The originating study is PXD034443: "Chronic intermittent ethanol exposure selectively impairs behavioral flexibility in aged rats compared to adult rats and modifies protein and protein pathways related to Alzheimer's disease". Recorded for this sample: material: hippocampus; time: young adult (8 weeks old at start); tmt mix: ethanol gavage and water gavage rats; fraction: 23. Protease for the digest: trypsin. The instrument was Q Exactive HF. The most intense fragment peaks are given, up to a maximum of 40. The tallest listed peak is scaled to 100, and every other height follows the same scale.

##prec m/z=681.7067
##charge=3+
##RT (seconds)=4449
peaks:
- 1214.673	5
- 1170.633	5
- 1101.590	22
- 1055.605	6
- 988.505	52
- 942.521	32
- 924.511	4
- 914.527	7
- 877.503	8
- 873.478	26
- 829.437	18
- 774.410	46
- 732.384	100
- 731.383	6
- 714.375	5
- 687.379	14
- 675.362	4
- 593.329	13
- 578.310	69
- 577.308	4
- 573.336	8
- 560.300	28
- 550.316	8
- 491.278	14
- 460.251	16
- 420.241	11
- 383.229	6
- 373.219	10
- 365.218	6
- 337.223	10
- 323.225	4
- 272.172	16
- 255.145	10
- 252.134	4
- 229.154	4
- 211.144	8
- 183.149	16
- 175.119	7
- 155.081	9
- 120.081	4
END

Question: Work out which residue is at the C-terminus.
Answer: Arginine, i.e. R.

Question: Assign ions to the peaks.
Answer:
  175.119 y1 +R
  272.172 y2 +P
  373.219 y3 +T
  460.251 y4 +S
  573.336 y5 +I
  687.379 y6 +N
  774.410 y7 +S
  873.478 y8 +V
  988.505 y9 +D
  1101.590 y10 +I
  1214.673 y11 +L
  420.241 b1 +[TMTpro]-D
  491.278 b2 +A
  578.310 b3 +S
  675.362 b4 +P
  732.384 b5 +G
  829.437 b6 +P
  942.521 b7 +L
  1055.605 b8 +I
  1170.633 b9 +D
  255.145 y2-NH3
  560.300 b3-H2O
  714.375 b5-H2O
  924.511 b7-H2O
  550.316 a3
  914.527 a7
  155.081 PG internal
  183.149 PL-CO internal
  211.144 PL internal
  252.134 PGP internal
  365.218 PGPL internal
  593.329 PGPLID internal

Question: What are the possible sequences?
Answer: {"[TMTpro]-DASPGPLIDVSNISTPR": "very strong"}

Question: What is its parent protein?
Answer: Exocyst complex component 4 (Exoc4, Q62824), residues 224 to 240.

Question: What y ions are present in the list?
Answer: y1, y2, y3, y4, y5, y6, y7, y8, y9, y10 and y11.